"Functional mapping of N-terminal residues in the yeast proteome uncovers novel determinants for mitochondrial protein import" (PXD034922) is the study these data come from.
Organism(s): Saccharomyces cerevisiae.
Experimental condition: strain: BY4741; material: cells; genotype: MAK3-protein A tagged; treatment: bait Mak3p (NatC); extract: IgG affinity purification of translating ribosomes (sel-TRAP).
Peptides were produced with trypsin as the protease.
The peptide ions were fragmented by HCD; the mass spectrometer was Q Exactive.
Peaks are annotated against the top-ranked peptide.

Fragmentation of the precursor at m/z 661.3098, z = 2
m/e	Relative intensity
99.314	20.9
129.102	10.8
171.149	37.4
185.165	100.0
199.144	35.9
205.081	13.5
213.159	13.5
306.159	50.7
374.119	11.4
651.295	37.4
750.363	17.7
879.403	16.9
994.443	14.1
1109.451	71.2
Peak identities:
y2+ +MR	306.159
y5+ +VMD	651.295
y6+ +V	750.363
y7+ +E	879.403
y9+ +DD	1109.451
b2+ +IV	213.159
a2+	185.165
int(VV-CO)	171.149
int(VV)	199.144
Peptide: IVDDEVVMDMR (prob. 99%)
Error: -0.2 ppm; Bonds covered: 5 of 10; Species: Saccharomyces cerevisiae